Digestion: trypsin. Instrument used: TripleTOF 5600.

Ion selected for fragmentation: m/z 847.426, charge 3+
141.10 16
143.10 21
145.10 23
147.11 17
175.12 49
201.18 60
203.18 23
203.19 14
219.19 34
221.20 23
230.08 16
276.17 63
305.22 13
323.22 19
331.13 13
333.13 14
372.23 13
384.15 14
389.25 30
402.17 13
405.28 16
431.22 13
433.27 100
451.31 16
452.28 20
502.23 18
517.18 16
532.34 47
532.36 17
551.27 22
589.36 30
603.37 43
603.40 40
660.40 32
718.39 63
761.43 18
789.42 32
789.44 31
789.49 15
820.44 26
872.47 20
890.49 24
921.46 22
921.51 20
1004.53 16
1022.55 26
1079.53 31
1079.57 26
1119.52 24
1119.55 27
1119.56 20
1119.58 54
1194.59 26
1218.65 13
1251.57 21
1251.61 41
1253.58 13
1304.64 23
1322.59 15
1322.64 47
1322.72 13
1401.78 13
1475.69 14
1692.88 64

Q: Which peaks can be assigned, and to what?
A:
| m/z | ion |
|---|---|
| 175.12 | y1 +R |
| 276.17 | y2 +T |
| 389.25 | y3 +L |
| 589.36 | y5 +TV |
| 660.40 | y6 +A |
| 820.44 | y7 +C[Carbamidomethyl] |
| 1194.59 | y11 |
| 1251.61 | y12 +G |
| 1322.64 | y13 +A |
| 433.27 | b1 +[iTRAQ8plex]-Q |
| 532.34 | b2 +V |
| 603.37 | b3 +A |
| 718.39 | b4 +N[Deamidated] |
| 789.44 | b5 +A |
| 890.49 | b6 +T |
| 1004.53 | b7 +N |
| 1119.56 | b8 +D |
| 1218.65 | b9 +V |
| 372.23 | y3-NH3 |
| 1304.64 | y13-H2O |
| 872.47 | b6-H2O |
| 405.28 | a1 |
| 230.08 | int. ND |

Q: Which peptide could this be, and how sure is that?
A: [iTRAQ8plex]-QVAN[Deamidated]ATNDVAGDGTTC[Carbamidomethyl]ATVLTR
Conf.: 99%